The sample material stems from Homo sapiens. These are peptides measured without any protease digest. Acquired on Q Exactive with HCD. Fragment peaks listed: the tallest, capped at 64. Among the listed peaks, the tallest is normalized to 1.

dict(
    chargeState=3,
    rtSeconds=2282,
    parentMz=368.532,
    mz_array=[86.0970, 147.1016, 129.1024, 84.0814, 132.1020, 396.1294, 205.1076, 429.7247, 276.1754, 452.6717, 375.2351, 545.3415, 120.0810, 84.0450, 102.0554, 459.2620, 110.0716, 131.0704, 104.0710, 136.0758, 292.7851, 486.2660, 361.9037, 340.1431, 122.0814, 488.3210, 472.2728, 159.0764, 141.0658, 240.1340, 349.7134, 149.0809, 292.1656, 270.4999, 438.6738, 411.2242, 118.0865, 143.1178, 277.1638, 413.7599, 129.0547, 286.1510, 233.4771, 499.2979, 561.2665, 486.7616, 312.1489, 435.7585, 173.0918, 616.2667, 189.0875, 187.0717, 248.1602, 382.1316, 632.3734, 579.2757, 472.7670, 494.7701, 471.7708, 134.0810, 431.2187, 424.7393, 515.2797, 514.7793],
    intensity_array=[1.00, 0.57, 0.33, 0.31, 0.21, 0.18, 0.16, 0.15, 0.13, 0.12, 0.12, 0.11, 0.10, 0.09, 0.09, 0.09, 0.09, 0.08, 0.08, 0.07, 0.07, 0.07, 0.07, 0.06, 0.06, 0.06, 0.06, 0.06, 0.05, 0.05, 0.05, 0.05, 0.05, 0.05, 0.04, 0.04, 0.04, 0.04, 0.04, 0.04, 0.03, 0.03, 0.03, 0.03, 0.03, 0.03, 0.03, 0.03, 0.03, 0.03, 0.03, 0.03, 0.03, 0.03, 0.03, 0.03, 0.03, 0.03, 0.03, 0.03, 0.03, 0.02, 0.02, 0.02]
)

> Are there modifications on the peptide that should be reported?
No.

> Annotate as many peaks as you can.
132.1020 = y1 +L, 375.2351 = y3 +RS, 488.3210 = y4 +L, 545.3415 = y5 +G, 632.3734 = y6 +S, 459.2620 = y8 2+ +RE, 187.0717 = b2 +GE, 616.2667 = b6, 514.7793 = y9-H2O 2+, 159.0764 = a2, 84.0450 = Imm-E-H2O, 86.0970 = Imm-L/I, 102.0554 = Imm-E, 515.2797 = y9-H2O 2+ iso1

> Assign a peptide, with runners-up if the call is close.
{"GERESGLRSL": "99%"}

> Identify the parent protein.
WD repeat-containing protein 41 (WDR41, Q9HAD4), residues 434 to 443.

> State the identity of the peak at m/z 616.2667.
You are looking at b6 at m/z 616.2667, which corresponds to the first 6 residues (GERESG), charge 1+.

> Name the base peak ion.
It is Imm-L/I at m/z 86.0970: the immonium ion of leucine or isoleucine.

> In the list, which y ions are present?
y1, y3, y4, y5, y6 and y8.